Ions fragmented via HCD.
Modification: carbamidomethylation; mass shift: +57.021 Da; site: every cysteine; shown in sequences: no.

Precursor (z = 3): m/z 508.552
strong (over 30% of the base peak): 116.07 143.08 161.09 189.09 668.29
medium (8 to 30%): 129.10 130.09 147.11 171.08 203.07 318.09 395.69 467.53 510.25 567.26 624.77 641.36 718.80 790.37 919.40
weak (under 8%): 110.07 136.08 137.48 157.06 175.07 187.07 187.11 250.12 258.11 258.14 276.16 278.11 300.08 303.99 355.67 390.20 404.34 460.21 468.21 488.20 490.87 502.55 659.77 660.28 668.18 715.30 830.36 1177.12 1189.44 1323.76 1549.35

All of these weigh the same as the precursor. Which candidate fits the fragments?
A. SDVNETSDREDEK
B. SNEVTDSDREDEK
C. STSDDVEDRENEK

C

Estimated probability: 99%
Fragment matches:
m/z 147.11: y1
m/z 276.16: y2
m/z 390.20: y3
m/z 790.37: y6
m/z 395.69: y6^2
m/z 919.40: y7
m/z 460.21: y7^2
m/z 567.26: y9^2
m/z 624.77: y10^2
m/z 668.29: y11^2
m/z 718.80: y12^2
m/z 189.09: b2
m/z 129.10: y1-18
m/z 130.09: y1-17
m/z 258.14: y2-18
m/z 659.77: y11-17^2
m/z 171.08: b2-18
m/z 258.11: b3-18
m/z 161.09: a2
m/z 502.55: precursor-18^3
m/z 175.07: internal-SD-28
m/z 203.07: internal-SD
m/z 300.08: internal-SDD-18
m/z 318.09: internal-SDD